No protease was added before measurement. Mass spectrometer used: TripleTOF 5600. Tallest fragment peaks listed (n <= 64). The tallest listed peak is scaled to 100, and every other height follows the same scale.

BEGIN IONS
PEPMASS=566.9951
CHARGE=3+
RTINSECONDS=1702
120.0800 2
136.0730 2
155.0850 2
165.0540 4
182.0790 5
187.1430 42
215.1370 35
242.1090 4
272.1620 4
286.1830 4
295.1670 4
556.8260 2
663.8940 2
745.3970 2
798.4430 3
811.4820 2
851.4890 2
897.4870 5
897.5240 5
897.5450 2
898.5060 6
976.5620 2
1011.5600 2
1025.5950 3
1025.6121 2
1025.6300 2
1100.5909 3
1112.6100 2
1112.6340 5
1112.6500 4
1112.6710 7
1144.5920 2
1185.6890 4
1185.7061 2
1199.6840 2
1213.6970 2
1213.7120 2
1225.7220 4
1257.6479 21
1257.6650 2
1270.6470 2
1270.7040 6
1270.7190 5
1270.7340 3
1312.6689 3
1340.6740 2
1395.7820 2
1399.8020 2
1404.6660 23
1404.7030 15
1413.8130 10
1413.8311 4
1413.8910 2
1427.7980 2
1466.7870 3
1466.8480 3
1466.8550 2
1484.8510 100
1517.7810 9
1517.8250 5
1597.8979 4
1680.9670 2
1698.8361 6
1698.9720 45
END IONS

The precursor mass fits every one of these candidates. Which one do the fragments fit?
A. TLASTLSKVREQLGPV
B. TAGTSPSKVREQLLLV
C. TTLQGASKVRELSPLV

A, sequence TLASTLSKVREQLGPV. Matched b and y ions stand at 14 for A, 1 for B and 1 for C.

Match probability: 0.99
Ion assignments: {"internal-GP": 155.0850, "a2+": 187.1430, "b2+": 215.1370, "y3+": 272.1620, "b3+": 286.1830, "y10++": 556.8260, "y12++": 663.8940, "y7+": 798.4430, "y8+": 897.5240, "y9+": 1025.6121, "y10+": 1112.6500, "y11+": 1225.7220, "y13-H2O+": 1395.7820, "y13+": 1413.8130, "b13+": 1427.7980, "b14-H2O+": 1466.8480, "b14+": 1484.8510, "y15+": 1597.8979, "precursor+": 1698.9720}